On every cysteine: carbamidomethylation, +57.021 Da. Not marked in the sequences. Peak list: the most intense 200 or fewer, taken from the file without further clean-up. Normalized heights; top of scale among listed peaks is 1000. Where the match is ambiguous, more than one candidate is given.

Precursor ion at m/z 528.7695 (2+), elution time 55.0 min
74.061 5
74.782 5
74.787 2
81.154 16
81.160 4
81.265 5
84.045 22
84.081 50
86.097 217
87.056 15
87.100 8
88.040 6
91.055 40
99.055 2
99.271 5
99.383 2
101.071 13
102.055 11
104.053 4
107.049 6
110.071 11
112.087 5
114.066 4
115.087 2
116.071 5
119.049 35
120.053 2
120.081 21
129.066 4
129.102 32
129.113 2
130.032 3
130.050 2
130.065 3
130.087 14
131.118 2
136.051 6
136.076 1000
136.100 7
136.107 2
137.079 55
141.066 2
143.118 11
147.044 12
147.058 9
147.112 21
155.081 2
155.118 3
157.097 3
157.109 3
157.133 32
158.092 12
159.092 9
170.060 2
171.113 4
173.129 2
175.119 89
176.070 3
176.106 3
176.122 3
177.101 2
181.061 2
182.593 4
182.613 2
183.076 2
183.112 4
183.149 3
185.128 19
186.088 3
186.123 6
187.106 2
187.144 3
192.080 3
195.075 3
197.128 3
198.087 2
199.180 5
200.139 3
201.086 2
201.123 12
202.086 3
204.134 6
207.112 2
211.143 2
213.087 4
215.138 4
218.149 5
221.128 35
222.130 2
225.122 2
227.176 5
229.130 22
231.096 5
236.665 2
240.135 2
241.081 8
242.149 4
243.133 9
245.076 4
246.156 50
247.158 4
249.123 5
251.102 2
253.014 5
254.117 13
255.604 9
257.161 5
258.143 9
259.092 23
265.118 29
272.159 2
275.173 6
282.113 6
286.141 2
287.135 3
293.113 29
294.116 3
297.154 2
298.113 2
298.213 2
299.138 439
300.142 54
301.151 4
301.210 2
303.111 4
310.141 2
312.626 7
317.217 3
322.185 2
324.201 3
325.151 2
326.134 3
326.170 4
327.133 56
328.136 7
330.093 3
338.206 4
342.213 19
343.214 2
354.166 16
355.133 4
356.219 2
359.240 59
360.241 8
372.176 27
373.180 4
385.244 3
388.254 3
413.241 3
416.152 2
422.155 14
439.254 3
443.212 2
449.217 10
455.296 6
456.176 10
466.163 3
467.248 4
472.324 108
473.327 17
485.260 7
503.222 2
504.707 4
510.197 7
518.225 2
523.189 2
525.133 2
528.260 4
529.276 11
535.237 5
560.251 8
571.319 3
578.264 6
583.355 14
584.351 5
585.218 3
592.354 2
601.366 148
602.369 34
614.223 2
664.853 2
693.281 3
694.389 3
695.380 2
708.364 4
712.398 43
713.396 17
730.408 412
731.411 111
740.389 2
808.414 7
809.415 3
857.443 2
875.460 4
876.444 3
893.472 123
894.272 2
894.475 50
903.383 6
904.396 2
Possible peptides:
- YYEELLAR	99%
Modifications: none; Chemical formula: C49H73N11O15; Calculated mass: 1055.5288 Da; Backbone bonds with an ion: 7 of 7; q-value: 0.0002; Source protein: L-fucose isomerase-like protein (PBR_0769, D8DSY3); Measured neutral mass: 1055.524 Da
What each peak is:
| m/z | ion |
|---|---|
| 84.045 | imm. E-H2O |
| 86.097 | imm. L/I |
| 87.100 | imm. L/I isotope |
| 102.055 | imm. E |
| 112.087 | imm. R-NH3 |
| 129.113 | imm. R |
| 136.076 | imm. Y |
| 137.079 | imm. Y isotope |
| 157.109 | y1-H2O |
| 157.133 | internal-LA-CO |
| 158.092 | y1-NH3 |
| 175.119 | y1 |
| 176.122 | y1 isotope |
| 185.128 | internal-LA |
| 199.180 | internal-LL-CO |
| 215.138 | internal-EL-CO |
| 225.122 | internal-EL-H2O |
| 227.176 | internal-LL |
| 229.130 | y2-NH3 |
| 231.096 | internal-EE-CO |
| 236.665 | y4++ |
| 241.081 | internal-EE-H2O |
| 243.133 | internal-EL |
| 246.156 | y2 |
| 247.158 | y2 isotope |
| 259.092 | internal-EE |
| 265.118 | internal-YE-CO |
| 293.113 | internal-YE |
| 294.116 | internal-YE isotope |
| 298.213 | internal-LLA |
| 299.138 | a2 |
| 300.142 | a2 isotope |
| 327.133 | b2 |
| 328.136 | b2 isotope |
| 338.206 | internal-ELL-H2O |
| 342.213 | y3-NH3 |
| 343.214 | y3-NH3 isotope |
| 354.166 | internal-EEL-H2O |
| 356.219 | internal-ELL |
| 359.240 | y3 |
| 360.241 | y3 isotope |
| 372.176 | internal-EEL |
| 373.180 | internal-EEL isotope |
| 422.155 | internal-YEE |
| 455.296 | y4-NH3 |
| 456.176 | b3 |
| 472.324 | y4 |
| 473.327 | y4 isotope |
| 485.260 | internal-EELL |
| 535.237 | internal-YEEL |
| 583.355 | y5-H2O |
| 585.218 | b4 |
| 601.366 | y5 |
| 602.369 | y5 isotope |
| 712.398 | y6-H2O |
| 713.396 | y6-H2O isotope |
| 730.408 | y6 |
| 731.411 | y6 isotope |
| 875.460 | y7-H2O |
| 876.444 | y7-NH3 |
| 893.472 | y7 |
| 894.475 | y7 isotope |

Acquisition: Sample species: Segatella baroniae B14. Recorded for this sample: strain: B14; material: cells; medium: M2-B. Protein digestion was performed with trypsin. The fragmentation method was HCD, and the measurements were made on Q Exactive HF.